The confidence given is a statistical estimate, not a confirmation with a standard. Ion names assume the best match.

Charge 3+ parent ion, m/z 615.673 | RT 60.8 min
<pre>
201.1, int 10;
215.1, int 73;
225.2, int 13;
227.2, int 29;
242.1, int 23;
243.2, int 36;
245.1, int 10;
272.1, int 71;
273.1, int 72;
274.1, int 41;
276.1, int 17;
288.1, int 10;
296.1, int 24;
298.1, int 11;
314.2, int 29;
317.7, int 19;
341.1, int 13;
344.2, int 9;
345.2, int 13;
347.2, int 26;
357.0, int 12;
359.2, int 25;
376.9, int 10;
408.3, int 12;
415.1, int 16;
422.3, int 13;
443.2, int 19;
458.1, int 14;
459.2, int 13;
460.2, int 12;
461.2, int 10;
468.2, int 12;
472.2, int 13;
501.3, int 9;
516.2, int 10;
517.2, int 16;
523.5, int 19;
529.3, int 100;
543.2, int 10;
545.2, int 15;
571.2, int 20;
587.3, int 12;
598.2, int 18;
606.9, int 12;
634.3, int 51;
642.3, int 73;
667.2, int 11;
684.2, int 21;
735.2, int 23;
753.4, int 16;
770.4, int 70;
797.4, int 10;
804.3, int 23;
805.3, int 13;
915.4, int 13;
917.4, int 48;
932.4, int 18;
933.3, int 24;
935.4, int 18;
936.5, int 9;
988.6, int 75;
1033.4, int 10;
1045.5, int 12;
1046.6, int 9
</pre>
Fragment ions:
mz,ion
408.3,y(3) +NFK
634.3,y(5) +PE
317.7,y(5)(2+)
735.2,y(6) +T
935.4,y(8) +SL
468.2,y(8)(2+)
753.4,y(13)(2+)
227.2,b(2) +LL
684.2,b(6)
797.4,b(7) +L
936.5,y(8) M+1
Peptide: LLIDNDLLSLTPENFK - confident, 99%
Modifications: none
Explained intensity: 15%
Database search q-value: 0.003
Measured neutral mass: 1843.997 Da
Residues whose order the peaks leave open: D4-D6, S9-L10, P12-E13, N14-K16

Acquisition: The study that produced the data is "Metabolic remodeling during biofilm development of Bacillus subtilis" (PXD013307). The biological material was derived from Bacillus subtilis subsp. subtilis NCIB 3610 = ATCC 6051 = DSM 10. The sample: strain: NCIB 3610; material: pellicle biofilm cells; time: 28 h. The proteins underwent trypsin digestion. The peptide ions were fragmented by HCD. Low-resolution MS/MS; allow 0.5 m/z on fragment masses.